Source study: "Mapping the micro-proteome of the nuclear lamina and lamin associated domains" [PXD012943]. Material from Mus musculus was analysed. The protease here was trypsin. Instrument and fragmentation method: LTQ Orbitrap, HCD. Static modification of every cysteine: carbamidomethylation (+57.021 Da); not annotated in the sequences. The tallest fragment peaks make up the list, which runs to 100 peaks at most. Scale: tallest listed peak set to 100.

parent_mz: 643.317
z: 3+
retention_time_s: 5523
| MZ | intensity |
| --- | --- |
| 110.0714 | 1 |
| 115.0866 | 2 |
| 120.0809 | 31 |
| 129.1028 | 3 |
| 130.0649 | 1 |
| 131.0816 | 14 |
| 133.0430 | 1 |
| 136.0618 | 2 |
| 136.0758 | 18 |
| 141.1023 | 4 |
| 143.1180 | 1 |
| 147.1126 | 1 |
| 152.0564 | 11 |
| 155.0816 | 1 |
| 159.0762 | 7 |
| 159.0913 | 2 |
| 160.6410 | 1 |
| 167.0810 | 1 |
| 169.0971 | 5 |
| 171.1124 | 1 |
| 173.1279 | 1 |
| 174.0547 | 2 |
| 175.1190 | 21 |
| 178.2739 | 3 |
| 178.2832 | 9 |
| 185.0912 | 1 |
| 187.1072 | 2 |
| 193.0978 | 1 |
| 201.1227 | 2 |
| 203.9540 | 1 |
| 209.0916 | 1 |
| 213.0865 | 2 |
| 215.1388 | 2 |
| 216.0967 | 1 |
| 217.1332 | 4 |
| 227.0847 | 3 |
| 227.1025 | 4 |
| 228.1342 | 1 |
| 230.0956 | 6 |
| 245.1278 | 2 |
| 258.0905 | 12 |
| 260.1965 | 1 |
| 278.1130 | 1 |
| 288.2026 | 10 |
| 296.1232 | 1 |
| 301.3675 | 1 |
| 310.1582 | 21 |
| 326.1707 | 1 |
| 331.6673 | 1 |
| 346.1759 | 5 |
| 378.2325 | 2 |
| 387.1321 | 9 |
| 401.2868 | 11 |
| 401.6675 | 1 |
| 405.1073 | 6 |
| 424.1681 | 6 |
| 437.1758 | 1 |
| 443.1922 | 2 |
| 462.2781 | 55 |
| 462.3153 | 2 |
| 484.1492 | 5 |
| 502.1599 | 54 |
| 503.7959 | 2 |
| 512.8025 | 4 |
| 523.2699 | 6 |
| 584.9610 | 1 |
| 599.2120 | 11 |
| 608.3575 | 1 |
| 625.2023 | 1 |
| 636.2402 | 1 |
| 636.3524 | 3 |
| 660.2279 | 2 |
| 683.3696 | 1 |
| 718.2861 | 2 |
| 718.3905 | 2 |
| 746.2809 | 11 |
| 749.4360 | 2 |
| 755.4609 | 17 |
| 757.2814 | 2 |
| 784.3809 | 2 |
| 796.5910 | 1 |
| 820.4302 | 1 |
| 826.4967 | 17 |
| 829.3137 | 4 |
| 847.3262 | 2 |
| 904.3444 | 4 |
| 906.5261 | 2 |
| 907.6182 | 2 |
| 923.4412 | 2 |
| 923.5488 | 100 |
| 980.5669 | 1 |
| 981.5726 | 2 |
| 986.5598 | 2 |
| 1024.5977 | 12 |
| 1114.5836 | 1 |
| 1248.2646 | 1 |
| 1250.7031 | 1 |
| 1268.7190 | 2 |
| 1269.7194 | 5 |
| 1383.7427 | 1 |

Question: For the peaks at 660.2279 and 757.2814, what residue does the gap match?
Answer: The separation is 97.0535, consistent with proline (P) at residue mass 97.0528.

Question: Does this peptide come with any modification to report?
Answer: Yes. To report: biotinylation on K12.

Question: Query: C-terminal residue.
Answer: It is arginine (R).

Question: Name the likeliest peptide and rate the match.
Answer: SAPCEDPFTPAK(bio)ILR - 0.90

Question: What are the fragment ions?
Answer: {"120.0809": "Imm-F", "131.0816": "a2", "133.0430": "Imm-C(cam)", "141.1023": "int(AP-CO)", "159.0762": "b2", "169.0971": "int(AP)", "175.1190": "y1", "185.0912": "int(DP-CO)", "213.0865": "int(DP)", "217.1332": "int(PF-CO)", "228.1342": "a3", "230.0956": "int(PC-CO)", "245.1278": "int(PF)", "258.0905": "int(PC)", "288.2026": "y2", "346.1759": "int(PFT)", "378.2325": "y4++", "387.1321": "int(PCE)", "401.2868": "y3", "405.1073": "int(CED)", "462.2781": "y6++", "502.1599": "int(PCED)", "503.7959": "y7-H2O++", "512.8025": "y7++", "523.2699": "int(PAK(bio))", "599.2120": "int(PCEDP)", "636.3524": "int(PAK(bio)I)", "660.2279": "b6", "683.3696": "y10-H2O++", "746.2809": "int(PCEDPF)", "749.4360": "int(PAK(bio)IL)", "755.4609": "y4", "757.2814": "b7", "826.4967": "y5", "904.3444": "b8", "906.5261": "y6-NH3", "923.5488": "y6", "1024.5977": "y7", "1250.7031": "y9-H2O", "1268.7190": "y9", "1383.7427": "y10"}